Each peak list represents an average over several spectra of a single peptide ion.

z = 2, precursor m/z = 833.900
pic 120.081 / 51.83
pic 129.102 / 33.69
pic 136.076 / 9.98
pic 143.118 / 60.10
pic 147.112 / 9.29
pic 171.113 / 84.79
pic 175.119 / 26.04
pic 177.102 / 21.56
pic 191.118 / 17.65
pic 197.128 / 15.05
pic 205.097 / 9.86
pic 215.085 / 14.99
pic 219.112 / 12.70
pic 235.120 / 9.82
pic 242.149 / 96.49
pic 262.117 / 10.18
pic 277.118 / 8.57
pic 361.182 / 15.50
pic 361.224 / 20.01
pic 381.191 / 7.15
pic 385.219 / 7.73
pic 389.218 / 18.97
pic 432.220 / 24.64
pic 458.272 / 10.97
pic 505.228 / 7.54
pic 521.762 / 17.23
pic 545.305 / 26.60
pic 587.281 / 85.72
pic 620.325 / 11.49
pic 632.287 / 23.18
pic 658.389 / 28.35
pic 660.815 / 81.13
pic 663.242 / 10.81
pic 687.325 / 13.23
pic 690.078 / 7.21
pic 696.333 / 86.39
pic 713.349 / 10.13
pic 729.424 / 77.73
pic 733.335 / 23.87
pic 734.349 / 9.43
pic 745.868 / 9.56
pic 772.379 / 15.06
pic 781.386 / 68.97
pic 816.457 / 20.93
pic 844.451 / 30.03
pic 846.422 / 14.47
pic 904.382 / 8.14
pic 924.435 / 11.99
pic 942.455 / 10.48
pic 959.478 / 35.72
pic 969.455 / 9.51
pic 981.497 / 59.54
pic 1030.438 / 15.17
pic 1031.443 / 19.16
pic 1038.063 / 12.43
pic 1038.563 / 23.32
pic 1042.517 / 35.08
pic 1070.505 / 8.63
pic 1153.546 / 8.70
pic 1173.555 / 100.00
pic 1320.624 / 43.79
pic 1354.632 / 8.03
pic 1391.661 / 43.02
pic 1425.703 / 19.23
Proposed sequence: AVAFMM[Carbamidomethyl]DDALLAGER
Match probability: 0.75
Lower-ranked matches: AVAFM[Carbamidomethyl]MDDALLAGER (0.20)
Localization is not certain.
Fragment annotation, taking the likeliest candidate: y1 at 175.119 | y3 at 361.182 | y4 at 432.220 | y5 at 545.305 | y6 at 658.389 | y7 at 729.424 | y8 at 844.451 | y9 at 959.478 | b2 at 171.113 | b3 at 242.149 | b4 at 389.218 | y9-NH3 at 942.455 | a2 at 143.118 | a4 at 361.224 | immonium F at 120.081

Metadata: Species sampled: Escherichia coli. The fragments were produced by HCD.